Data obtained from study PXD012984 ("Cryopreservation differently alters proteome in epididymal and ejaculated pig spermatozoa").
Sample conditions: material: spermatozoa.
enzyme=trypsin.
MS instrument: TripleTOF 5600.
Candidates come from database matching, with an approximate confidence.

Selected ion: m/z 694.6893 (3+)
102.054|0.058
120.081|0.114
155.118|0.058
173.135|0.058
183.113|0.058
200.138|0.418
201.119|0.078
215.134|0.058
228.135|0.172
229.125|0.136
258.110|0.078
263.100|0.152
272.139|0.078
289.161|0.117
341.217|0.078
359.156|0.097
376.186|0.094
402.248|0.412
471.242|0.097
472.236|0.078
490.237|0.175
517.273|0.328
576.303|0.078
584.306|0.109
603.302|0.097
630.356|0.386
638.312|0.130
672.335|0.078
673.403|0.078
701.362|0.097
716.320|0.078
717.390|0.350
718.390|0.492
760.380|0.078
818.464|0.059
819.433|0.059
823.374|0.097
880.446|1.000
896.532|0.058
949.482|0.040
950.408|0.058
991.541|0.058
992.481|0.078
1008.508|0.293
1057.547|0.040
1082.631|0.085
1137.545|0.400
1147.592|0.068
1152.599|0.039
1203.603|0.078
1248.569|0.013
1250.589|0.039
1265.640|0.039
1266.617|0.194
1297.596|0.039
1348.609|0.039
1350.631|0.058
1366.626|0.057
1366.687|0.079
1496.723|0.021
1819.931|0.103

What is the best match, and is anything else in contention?
NLIDFLTQEQYSLDINR [secure, 99%]

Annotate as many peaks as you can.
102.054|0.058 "imm. E"
120.081|0.114 "imm. F"
155.118|0.058 "?"
173.135|0.058 "?"
183.113|0.058 "?"
200.138|0.418 "a2"
201.119|0.078 "?"
215.134|0.058 "?"
228.135|0.172 "b2"
229.125|0.136 "?"
258.110|0.078 "int(QE)"
263.100|0.152 "int(DF)"
272.139|0.078 "y2-NH3"
289.161|0.117 "y2"
341.217|0.078 "b3"
359.156|0.097 "int(TQE)"
376.186|0.094 "int(IDF)"
402.248|0.412 "y3"
471.242|0.097 "?"
472.236|0.078 "int(LTQE)"
490.237|0.175 "?"
517.273|0.328 "y4"
576.303|0.078 "?"
584.306|0.109 "?"
603.302|0.097 "b5"
630.356|0.386 "y5"
638.312|0.130 "?"
672.335|0.078 "?"
673.403|0.078 "?"
701.362|0.097 "?"
716.320|0.078 "?"
717.390|0.350 "y6"
718.390|0.492 "?"
760.380|0.078 "?"
818.464|0.059 "?"
819.433|0.059 "?"
823.374|0.097 "?"
880.446|1.000 "y7"
896.532|0.058 "?"
949.482|0.040 "?"
950.408|0.058 "?"
991.541|0.058 "?"
992.481|0.078 "?"
1008.508|0.293 "y8"
1057.547|0.040 "?"
1082.631|0.085 "?"
1137.545|0.400 "y9"
1147.592|0.068 "?"
1152.599|0.039 "?"
1203.603|0.078 "?"
1248.569|0.013 "y10-NH3"
1250.589|0.039 "?"
1265.640|0.039 "?"
1266.617|0.194 "?"
1297.596|0.039 "?"
1348.609|0.039 "?"
1350.631|0.058 "?"
1366.626|0.057 "?"
1366.687|0.079 "y11"
1496.723|0.021 "?"
1819.931|0.103 "?"

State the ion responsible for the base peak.
The peak at m/z 880.446 is y7: the last 7 residues (YSLDINR), charge 1+.

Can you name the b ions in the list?
b2, b3 and b5.